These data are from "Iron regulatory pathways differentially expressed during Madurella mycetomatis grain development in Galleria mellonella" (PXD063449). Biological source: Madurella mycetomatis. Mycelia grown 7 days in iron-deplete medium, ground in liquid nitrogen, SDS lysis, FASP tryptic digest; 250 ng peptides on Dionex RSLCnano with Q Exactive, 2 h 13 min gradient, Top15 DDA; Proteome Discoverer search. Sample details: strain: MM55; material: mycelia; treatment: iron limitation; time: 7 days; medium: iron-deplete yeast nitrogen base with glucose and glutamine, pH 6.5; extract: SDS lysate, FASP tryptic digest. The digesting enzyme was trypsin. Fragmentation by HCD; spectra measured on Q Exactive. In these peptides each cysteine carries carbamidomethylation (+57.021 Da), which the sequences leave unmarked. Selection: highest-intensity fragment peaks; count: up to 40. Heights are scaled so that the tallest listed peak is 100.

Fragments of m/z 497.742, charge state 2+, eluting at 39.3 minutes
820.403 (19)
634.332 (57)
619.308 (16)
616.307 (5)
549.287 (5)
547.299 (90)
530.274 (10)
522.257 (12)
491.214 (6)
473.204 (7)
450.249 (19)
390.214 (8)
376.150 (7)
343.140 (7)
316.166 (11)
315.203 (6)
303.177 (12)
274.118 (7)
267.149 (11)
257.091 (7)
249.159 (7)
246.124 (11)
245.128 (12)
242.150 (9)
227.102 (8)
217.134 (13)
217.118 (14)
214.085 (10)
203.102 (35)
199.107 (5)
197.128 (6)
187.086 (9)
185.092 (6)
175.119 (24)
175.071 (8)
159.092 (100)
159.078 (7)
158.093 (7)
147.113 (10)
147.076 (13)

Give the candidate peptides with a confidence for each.
SSWSPFAGR (99%)

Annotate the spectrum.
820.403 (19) y7
634.332 (57) y6
619.308 (16) unknown
616.307 (5) unknown
549.287 (5) unknown
547.299 (90) y5
530.274 (10) y5-NH3
522.257 (12) unknown
491.214 (6) unknown
473.204 (7) unknown
450.249 (19) y4
390.214 (8) unknown
376.150 (7) unknown
343.140 (7) b3-H2O
316.166 (11) PFA internal
315.203 (6) unknown
303.177 (12) y3
274.118 (7) SW internal
267.149 (11) unknown
257.091 (7) unknown
249.159 (7) unknown
246.124 (11) SW-CO internal
245.128 (12) PF internal
242.150 (9) unknown
227.102 (8) unknown
217.134 (13) PF-CO internal
217.118 (14) unknown
214.085 (10) unknown
203.102 (35) unknown
199.107 (5) unknown
197.128 (6) unknown
187.086 (9) unknown
185.092 (6) SP internal
175.119 (24) y1
175.071 (8) b2
159.092 (100) imm. W
159.078 (7) unknown
158.093 (7) y1-NH3
147.113 (10) unknown
147.076 (13) a2

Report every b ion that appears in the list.
b2.

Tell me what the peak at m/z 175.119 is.
m/z 175.119 represents y1, namely the last residue (R), charge 1+.